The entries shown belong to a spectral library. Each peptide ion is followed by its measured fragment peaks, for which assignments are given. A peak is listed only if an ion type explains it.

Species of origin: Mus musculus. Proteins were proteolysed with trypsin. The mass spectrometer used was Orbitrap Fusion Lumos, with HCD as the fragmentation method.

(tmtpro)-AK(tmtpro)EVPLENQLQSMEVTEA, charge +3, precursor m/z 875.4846
101.071 3 imm. Q
102.055 6 imm. E
104.053 6 imm. M
183.113 6 int VT-H2O
191.085 7 int SM-CO
198.088 4 int QS-H2O
201.087 18 y2-H2O
201.123 6 int VT
203.103 12 int TE-CO
213.087 4 int TE-H2O
214.155 3 int QL-CO
216.098 5 int QS
219.080 8 int SM
231.098 22 int TE
242.150 4 int QL
243.108 10 int NQ
261.090 11 int ME
305.214 3 tag ion
320.146 10 y3
340.187 6 int PLE
347.138 2 int QSM
348.122 9 int SME
376.252 5 b1
454.228 5 int PLEN
469.302 30 b3²⁺
476.183 3 int QSME
518.837 100 b4²⁺
567.363 5 b5²⁺
582.289 6 int PLENQ
623.905 42 b6²⁺
688.426 54 b7²⁺
695.374 3 int PLENQL
745.447 39 b8²⁺
800.469 3 b9-H2O²⁺
800.966 8 b9-NH3²⁺
808.555 4 b2
809.477 84 b9²⁺
857.505 6 b10-NH3²⁺
866.020 29 b10²⁺
921.537 4 b11-NH3²⁺
930.044 7 b11²⁺
937.597 11 b3
964.557 6 b12-H2O²⁺
965.058 10 b12-NH3²⁺
973.568 3 b12²⁺
1036.665 29 b4
1489.895 3 b8
Confidence in the match: probable, 90%

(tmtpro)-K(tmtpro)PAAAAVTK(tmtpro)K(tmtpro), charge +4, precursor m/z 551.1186
240.135 11 int PAA
305.215 52 tag ion
311.173 14 int PAAA
369.262 100 b1²⁺
382.210 13 int PAAAA
451.320 42 y1
453.308 15 b3²⁺
488.827 26 b4²⁺
492.839 15 y3²⁺
524.345 30 b5²⁺
542.375 9 y4²⁺
559.864 36 b6²⁺
577.893 12 y5²⁺
609.397 18 b7²⁺
613.410 11 y6²⁺
648.931 15 y7²⁺
659.922 7 b8²⁺
732.975 66 y9²⁺
737.518 35 b1
883.625 9 y2
984.673 20 y3
1083.740 9 y4
1118.719 7 b6
1225.813 6 y6
1464.940 19 y9
Confidence in the match: secure, 99%

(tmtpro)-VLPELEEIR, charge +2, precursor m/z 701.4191
102.055 5 imm. E
112.087 3 imm. R-NH3
158.092 10 y1-NH3
175.119 55 y1
215.139 4 int EL-CO
227.103 10 int PE
243.134 6 int EL
259.093 5 int EE
271.177 11 y2-NH3
288.203 100 y2
305.215 20 tag ion
340.187 16 int LPE
372.176 7 int ELE
376.288 28 a1
400.219 3 y3-NH3
404.283 91 b1
417.246 31 y3
469.230 13 int PELE
489.371 6 a2
517.367 85 b2
546.290 5 y4
598.272 17 int PELEE
659.373 46 y5
692.412 6 p-H2O²⁺
711.357 13 int PELEEI
715.467 4 a4
743.463 55 b4
788.417 4 y6
856.547 20 b5
868.443 13 y7-NH3
885.469 72 y7
957.593 3 a6
980.543 4 y8-H2O
981.524 7 y8-NH3
985.590 23 b6
998.553 56 y8
1086.634 4 a7
1114.632 40 b7
Confidence in the match: secure, 99%

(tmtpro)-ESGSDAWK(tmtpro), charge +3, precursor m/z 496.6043
102.055 1 imm. E
145.061 1 int SG
159.092 72 imm. W
187.071 2 int DA
230.129 2 int AW-CO
258.124 2 int AW
305.215 13 tag ion
310.690 22 y2-NH3²⁺
406.262 2 a1
434.258 21 b1
434.293 2 y1-NH3
451.320 100 y1
503.280 6 b2-H2O
521.288 6 b2
560.302 2 b3-H2O
578.312 12 b3
637.349 2 a4
637.401 24 y2
647.333 5 b4-H2O
665.343 8 b4
708.442 2 y3
762.359 4 b5-H2O
780.370 71 b5
823.413 4 a6
833.399 2 b6-H2O
851.408 27 b6
Confidence in the match: secure, 99%

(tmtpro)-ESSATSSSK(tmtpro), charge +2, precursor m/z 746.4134
305.214 45 tag ion
406.263 17 a1
434.257 100 b1
451.320 50 y1
521.291 38 b2
538.352 53 y2
580.328 11 a3
608.323 41 b3
625.385 51 y3
651.365 24 a4
661.353 10 b4-H2O
679.358 62 b4
712.416 58 y4
737.407 39 p-H2O²⁺
762.398 13 b5-H2O
780.407 50 b5
813.465 62 y5
849.427 22 b6-H2O
867.437 45 b6
884.502 33 y6
926.476 13 a7
936.460 16 b7-H2O
953.526 7 y7-H2O
954.469 29 b7
971.537 25 y7
1013.505 8 a8
1023.496 12 b8-H2O
1040.549 8 y8-H2O
1041.503 23 b8
1058.565 84 y8
Confidence in the match: secure, 99%